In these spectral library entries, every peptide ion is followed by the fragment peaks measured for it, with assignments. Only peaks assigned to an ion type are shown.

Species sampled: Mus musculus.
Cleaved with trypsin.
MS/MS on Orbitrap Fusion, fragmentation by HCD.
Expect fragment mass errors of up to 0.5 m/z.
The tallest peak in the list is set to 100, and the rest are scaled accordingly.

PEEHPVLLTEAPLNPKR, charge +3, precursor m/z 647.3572
175.1=14 <y1>,345.3=17 <b6^2>,362.8=57 <y6^2>
398.4=19 <y7^2>,400.3=12 <y3>,401.6=31 <b7^2>
458.3=14 <b8^2>,493.2=14 <b4>,509.1=10 <b9^2>
514.3=18 <y4>,564.5=18 <b10-18^2>,573.4=16 <b10^2>
626.6=15 <y11^2>,627.4=16 <y5>,689.3=19 <b6>
724.5=100 <y6 or y13^2>,795.5=21 <y7>,796.5=11 <y7 iso1>
802.5=27 <b7>,803.5=9 <b7 iso1>,915.5=19 <b8>
924.6=16 <y8>,925.5=9 <y8 iso1>,998.5=10 <b9-18>
1025.7=19 <y9>,1145.6=10 <b10>,1216.6=14 <b11>
Certainty: high

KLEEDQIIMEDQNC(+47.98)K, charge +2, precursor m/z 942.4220
129.2=53 <y1-18>,147.2=28 <y1>,298.1=28 <y2>
371.3=19 <b3>,412.2=36 <y3>,500.2=16 <b4>
523.3=23 <y4-17>,540.3=24 <y4>,615.3=42 <b5>
638.2=19 <y5-17>,655.3=62 <y5>,743.4=22 <b6>
766.3=28 <y6-18>,784.3=21 <y6>,828.5=29 <a7>
856.4=83 <b7>,857.4=28 <b7 iso1>,915.4=93 <y7>
933.7=43 <p-18^2>,969.6=100 <b8>,1011.5=16 <y8-17>
1028.5=47 <y8>,1029.5=18 <y8 iso1>,1100.6=35 <b9>
1101.6=18 <b9 iso1>,1229.6=26 <b10>,1230.6=18 <b10 iso1>
Certainty: fairly high